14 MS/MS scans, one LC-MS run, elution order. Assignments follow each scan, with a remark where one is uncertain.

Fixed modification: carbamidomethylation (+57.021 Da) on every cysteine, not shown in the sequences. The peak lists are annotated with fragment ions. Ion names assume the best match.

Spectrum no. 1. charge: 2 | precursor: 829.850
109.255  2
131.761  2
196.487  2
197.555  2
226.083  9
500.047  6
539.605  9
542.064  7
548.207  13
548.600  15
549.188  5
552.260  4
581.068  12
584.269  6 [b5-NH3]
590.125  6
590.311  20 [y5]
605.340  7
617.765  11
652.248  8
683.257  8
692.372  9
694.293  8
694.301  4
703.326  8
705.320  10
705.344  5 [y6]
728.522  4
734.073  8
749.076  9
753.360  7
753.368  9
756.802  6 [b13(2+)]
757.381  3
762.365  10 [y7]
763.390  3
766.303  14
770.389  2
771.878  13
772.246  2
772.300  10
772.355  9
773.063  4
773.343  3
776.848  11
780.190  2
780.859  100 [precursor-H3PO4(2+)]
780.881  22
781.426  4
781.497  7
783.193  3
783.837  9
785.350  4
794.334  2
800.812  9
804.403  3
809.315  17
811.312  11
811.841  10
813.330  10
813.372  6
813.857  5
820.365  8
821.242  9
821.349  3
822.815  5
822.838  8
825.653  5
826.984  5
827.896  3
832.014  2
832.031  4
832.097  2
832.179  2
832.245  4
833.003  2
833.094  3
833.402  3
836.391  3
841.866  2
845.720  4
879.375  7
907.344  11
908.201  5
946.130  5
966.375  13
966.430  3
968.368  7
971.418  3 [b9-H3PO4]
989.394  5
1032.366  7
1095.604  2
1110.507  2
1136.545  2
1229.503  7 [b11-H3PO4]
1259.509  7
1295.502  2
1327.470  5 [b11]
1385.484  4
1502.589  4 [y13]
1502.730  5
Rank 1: RVESEES[Phospho]GDEEGKK
Certainty: likely
Could also be: RVES[Phospho]EESGDEEGKK [long shot]

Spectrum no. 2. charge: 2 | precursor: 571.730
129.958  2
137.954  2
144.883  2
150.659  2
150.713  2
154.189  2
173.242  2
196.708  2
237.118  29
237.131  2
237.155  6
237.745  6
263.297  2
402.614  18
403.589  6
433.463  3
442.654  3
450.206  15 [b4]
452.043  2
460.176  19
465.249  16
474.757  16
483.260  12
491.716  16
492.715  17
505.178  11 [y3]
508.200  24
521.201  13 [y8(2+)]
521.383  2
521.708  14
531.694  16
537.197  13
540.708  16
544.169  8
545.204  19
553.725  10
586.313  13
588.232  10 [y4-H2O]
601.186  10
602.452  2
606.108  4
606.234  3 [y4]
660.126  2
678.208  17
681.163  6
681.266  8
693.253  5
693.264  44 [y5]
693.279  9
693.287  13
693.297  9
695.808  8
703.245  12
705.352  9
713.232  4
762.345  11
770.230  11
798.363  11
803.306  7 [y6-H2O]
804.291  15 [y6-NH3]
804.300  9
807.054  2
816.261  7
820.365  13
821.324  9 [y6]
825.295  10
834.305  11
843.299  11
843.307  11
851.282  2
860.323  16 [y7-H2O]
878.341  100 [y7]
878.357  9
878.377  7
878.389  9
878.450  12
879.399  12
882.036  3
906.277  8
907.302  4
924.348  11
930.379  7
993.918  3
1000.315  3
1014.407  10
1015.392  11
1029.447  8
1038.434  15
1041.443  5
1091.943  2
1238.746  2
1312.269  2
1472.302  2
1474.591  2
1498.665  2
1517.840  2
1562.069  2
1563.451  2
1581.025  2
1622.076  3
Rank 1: TYGQSTY[Phospho]SR
Certainty: near certain
Could also be: none in contention

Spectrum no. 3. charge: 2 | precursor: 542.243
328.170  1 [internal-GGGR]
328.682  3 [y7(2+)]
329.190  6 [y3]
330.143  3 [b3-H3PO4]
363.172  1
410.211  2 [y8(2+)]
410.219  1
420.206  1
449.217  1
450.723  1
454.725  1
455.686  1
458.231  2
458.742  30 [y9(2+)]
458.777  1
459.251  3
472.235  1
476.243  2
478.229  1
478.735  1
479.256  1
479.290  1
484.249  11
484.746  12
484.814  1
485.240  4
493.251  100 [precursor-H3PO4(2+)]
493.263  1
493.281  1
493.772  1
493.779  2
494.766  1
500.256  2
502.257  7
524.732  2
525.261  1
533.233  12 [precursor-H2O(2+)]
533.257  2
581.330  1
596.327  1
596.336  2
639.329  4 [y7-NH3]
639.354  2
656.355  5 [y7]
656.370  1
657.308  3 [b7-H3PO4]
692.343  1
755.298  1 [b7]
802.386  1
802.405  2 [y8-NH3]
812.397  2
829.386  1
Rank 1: S[Phospho]PYGGGRPGR
Certainty: very likely
Could also be: none in contention

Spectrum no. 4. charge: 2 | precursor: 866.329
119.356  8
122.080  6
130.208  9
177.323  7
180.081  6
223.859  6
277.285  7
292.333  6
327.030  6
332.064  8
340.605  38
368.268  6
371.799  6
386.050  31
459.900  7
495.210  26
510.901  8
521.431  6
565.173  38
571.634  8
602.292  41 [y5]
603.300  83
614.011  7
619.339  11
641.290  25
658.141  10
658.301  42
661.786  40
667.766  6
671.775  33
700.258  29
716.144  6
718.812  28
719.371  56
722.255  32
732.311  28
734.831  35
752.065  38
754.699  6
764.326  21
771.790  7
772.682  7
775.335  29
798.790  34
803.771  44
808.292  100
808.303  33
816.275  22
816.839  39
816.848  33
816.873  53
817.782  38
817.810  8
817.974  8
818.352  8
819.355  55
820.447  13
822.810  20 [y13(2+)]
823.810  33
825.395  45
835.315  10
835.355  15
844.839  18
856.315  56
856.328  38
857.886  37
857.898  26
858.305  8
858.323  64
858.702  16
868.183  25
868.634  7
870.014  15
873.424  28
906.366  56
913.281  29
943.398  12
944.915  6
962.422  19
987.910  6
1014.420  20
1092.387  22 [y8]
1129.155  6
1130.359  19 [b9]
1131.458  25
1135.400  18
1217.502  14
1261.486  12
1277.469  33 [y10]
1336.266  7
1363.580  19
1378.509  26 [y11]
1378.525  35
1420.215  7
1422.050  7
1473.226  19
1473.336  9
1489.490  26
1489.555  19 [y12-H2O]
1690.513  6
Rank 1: SHETGQY[Phospho]SCPTCPK
Certainty: very likely
Could also be: none in contention

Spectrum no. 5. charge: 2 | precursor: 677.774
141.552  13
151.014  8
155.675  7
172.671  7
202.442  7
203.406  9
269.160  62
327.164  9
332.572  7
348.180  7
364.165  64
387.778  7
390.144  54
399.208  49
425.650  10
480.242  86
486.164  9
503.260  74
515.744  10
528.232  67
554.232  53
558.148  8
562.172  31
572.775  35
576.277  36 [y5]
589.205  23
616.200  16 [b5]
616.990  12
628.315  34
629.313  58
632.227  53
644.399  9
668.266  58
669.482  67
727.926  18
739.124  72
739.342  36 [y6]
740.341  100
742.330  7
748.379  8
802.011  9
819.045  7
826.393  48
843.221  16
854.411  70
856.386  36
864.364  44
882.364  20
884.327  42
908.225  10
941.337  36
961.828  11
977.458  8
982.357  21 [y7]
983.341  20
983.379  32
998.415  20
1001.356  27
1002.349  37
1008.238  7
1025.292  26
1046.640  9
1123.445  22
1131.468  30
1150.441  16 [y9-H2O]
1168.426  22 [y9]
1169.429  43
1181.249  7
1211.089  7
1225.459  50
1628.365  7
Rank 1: SVEGY[Phospho]YQESGR
Certainty: very likely
Could also be: none in contention

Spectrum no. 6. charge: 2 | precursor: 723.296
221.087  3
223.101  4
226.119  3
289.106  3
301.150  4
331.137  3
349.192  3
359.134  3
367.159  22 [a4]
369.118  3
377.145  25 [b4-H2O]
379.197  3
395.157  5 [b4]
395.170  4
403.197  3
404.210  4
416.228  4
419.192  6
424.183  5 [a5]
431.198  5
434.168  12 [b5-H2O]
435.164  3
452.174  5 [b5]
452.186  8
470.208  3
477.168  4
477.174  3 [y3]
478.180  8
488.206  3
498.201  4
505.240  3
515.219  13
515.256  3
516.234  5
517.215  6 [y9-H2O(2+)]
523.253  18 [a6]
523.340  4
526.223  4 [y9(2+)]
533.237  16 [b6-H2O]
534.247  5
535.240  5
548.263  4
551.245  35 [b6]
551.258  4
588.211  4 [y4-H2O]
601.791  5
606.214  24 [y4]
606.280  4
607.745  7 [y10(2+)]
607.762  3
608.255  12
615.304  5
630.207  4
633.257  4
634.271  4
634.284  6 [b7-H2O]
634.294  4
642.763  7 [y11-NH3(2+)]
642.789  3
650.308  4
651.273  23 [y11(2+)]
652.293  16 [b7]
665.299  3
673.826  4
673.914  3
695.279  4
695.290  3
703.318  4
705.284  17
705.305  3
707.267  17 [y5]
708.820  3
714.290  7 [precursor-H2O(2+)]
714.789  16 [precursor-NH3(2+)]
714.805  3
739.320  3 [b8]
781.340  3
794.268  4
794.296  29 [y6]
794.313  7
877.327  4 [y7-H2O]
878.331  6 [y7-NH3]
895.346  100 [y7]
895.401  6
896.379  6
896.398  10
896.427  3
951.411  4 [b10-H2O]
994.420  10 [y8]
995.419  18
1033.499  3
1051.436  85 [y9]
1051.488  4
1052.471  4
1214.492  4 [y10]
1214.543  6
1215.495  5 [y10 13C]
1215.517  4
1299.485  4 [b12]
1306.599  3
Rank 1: GSSYGVTSTESY[Phospho]K
Certainty: near certain
Could also be: none in contention

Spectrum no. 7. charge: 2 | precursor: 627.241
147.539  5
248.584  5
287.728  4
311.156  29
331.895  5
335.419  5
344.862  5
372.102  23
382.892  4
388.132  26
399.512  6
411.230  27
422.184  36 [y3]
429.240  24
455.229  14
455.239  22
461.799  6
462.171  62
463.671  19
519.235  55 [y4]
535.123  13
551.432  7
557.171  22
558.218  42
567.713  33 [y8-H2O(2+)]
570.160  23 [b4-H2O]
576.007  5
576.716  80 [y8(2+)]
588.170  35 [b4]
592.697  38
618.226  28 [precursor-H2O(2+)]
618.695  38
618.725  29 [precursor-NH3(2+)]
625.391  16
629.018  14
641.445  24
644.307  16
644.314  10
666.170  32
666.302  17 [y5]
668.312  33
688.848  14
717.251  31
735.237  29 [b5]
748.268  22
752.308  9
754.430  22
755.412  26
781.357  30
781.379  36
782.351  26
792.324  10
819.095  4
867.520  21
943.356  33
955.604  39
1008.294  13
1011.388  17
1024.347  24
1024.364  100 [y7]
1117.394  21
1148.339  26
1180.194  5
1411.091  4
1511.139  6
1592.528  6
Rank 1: TQY[Phospho]DFPSCR
Certainty: near certain
Could also be: none in contention

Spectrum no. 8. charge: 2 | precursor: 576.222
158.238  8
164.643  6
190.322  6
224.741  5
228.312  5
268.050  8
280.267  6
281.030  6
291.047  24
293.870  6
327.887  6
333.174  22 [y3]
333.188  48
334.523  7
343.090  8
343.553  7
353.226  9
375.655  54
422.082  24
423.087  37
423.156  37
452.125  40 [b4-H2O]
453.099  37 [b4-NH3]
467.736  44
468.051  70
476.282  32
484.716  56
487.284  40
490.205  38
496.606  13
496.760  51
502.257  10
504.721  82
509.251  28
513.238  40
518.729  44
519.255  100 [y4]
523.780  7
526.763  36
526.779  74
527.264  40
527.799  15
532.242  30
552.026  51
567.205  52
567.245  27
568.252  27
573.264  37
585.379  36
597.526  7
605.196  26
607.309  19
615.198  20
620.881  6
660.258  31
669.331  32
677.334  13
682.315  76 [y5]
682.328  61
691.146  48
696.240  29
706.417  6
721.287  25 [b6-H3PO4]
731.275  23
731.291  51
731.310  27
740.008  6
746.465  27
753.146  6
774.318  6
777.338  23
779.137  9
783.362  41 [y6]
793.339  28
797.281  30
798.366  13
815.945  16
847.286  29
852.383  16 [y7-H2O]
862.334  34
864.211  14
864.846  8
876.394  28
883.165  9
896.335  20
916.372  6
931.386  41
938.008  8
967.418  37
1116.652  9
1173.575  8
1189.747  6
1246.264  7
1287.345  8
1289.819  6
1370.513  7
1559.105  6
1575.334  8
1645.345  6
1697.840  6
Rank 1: NS[Phospho]STYWEGK
Certainty: likely
Could also be: NSS[Phospho]TYWEGK [long shot]

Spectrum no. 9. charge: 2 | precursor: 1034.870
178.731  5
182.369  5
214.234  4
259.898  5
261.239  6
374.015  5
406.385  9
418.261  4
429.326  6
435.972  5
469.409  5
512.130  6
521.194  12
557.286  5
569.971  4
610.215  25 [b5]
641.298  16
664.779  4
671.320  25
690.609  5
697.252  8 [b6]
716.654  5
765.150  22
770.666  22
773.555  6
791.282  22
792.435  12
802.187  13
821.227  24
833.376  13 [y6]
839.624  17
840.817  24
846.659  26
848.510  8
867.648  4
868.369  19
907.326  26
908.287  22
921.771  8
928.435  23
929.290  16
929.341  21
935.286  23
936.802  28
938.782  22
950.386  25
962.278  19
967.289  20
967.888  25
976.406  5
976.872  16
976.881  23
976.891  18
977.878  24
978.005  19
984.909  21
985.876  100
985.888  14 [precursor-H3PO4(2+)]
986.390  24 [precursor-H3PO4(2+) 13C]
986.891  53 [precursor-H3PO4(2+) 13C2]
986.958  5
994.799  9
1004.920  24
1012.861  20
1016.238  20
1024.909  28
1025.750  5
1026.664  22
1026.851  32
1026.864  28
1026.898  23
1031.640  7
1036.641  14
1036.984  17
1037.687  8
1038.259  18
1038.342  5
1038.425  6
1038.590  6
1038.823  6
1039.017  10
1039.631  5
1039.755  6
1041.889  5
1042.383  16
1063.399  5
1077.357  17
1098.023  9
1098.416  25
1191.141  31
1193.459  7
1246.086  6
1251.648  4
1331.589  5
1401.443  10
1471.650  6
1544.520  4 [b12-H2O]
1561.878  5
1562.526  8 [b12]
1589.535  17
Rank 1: NKAS[Phospho]ESS[Phospho]EQDYYSNMR
Certainty: long shot
Could also be: NKAS[Phospho]ESSEQDY[Phospho]YSNMR [long shot]; NKAS[Phospho]ESSEQDYY[Phospho]SNMR [long shot]; NKASESSEQDY[Phospho]Y[Phospho]SNMR [long shot]

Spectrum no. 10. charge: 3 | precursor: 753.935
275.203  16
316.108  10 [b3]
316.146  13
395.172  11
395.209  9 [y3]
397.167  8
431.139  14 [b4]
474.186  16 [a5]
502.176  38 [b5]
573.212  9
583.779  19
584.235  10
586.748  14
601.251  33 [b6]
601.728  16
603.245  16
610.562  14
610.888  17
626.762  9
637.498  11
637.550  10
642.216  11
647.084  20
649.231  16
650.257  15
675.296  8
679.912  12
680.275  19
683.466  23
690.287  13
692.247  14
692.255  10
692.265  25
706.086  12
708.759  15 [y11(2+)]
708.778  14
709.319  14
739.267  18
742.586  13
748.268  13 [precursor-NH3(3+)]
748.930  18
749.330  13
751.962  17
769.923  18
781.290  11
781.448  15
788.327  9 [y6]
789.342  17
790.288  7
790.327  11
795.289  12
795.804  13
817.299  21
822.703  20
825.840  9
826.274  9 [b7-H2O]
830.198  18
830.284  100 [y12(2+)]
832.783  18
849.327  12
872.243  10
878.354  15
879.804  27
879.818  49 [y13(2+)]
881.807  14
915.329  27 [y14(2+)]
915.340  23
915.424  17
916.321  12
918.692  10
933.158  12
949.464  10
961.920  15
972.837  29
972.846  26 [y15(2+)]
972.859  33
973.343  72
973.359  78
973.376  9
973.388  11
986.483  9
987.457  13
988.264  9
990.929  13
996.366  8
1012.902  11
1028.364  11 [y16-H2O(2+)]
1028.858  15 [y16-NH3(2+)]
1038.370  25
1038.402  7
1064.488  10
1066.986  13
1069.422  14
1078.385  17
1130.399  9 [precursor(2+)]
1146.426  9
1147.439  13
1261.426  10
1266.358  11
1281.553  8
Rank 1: DAEDAVY[Phospho]GRDGY[Phospho]DYDGYR
Certainty: likely
Could also be: DAEDAVY[Phospho]GRDGYDY[Phospho]DGYR [long shot]

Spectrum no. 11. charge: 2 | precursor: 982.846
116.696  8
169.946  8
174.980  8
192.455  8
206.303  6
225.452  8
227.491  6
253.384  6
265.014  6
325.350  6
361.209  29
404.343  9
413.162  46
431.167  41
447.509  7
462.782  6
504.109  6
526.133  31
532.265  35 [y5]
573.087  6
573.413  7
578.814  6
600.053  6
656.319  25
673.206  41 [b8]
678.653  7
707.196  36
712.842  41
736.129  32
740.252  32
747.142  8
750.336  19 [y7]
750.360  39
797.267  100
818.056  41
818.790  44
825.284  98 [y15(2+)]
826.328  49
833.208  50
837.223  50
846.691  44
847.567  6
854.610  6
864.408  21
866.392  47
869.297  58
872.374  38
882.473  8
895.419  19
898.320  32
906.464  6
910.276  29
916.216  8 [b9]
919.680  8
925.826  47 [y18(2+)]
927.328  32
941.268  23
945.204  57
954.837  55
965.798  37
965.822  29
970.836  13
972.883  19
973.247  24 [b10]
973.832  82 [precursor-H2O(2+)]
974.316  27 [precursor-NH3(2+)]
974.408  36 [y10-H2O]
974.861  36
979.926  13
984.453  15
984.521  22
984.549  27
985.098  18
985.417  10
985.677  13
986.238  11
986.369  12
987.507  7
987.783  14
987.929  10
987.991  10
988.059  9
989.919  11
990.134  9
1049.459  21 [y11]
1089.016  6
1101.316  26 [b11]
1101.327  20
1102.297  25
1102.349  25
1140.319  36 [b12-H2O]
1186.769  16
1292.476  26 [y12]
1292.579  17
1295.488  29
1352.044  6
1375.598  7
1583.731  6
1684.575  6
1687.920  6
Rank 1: GGGGSGGY[Phospho]Y[Phospho]GQGGMSGGGWR
Certainty: very likely
Could also be: none in contention

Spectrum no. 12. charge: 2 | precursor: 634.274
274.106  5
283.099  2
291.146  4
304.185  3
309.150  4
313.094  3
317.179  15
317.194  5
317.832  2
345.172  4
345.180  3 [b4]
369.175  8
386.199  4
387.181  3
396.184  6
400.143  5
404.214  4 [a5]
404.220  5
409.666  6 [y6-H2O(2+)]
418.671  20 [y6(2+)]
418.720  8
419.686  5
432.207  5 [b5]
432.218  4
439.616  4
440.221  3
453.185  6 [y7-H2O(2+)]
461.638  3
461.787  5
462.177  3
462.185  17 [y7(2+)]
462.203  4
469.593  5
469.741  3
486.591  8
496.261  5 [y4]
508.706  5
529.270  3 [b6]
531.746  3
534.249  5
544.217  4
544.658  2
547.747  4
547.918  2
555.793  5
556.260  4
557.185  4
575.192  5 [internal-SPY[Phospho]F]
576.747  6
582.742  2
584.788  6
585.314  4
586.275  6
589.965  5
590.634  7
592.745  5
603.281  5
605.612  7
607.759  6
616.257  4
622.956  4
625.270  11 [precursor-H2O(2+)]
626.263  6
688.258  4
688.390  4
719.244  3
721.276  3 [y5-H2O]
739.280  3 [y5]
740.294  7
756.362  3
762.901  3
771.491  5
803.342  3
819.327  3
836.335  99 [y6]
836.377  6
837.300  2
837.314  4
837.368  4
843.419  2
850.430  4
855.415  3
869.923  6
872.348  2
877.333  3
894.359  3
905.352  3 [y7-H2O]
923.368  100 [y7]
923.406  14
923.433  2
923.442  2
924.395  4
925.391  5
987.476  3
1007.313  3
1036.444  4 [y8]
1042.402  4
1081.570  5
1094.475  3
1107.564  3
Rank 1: SSGISPY[Phospho]FSSR
Certainty: near certain
Could also be: none in contention

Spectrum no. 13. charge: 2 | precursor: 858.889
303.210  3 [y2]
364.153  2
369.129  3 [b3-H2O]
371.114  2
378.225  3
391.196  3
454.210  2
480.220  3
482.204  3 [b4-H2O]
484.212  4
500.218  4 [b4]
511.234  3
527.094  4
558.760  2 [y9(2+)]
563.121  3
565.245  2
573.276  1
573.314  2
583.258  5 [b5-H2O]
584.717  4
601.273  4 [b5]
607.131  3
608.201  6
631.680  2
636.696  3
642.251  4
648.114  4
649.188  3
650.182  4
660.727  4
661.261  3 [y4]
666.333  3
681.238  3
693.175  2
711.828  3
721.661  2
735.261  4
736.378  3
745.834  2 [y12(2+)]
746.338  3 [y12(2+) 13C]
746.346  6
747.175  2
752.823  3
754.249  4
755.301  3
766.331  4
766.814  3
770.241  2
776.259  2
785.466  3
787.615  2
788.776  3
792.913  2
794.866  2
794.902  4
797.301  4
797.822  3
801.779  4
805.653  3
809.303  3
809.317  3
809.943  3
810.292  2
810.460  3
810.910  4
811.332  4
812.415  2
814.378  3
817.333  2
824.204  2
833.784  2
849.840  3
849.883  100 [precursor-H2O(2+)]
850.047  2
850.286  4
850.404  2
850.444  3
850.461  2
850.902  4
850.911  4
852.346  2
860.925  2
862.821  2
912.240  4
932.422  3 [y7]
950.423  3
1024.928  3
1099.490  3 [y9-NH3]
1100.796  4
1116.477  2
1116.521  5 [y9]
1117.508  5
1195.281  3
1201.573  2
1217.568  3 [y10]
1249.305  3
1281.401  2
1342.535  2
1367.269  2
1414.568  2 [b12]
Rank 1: EPCITPSGITY[Phospho]DRK
Certainty: very likely
Could also be: none in contention

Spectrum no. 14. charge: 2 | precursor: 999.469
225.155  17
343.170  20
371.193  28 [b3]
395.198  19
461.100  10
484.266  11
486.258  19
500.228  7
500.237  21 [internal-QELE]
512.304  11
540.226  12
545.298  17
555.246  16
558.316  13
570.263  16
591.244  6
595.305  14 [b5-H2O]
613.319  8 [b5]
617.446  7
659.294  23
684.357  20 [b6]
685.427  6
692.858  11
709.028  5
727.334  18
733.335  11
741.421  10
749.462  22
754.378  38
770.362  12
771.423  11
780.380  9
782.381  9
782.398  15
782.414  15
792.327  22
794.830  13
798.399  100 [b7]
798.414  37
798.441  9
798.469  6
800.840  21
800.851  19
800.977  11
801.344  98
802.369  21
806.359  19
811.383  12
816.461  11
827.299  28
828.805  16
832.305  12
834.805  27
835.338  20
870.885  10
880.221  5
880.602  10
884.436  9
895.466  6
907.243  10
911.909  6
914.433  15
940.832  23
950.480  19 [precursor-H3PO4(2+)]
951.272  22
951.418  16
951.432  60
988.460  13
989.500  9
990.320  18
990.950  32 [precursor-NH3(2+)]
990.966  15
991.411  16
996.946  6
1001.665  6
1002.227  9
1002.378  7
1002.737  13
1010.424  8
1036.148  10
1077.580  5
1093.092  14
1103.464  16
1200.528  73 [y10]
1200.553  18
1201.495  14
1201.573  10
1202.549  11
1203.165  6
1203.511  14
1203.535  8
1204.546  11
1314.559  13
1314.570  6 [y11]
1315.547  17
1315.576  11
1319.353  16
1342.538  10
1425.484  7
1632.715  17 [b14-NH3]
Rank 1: LQELEANPPSDVY[Phospho]LSSR
Certainty: likely
Could also be: LQELEANPPSDVYLS[Phospho]SR [long shot]; LQELEANPPSDVYLSS[Phospho]R [long shot]

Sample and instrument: The analysed material came from Homo sapiens. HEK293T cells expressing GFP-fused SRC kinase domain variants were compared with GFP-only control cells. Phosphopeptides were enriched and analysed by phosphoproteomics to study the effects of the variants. Digest: trypsin.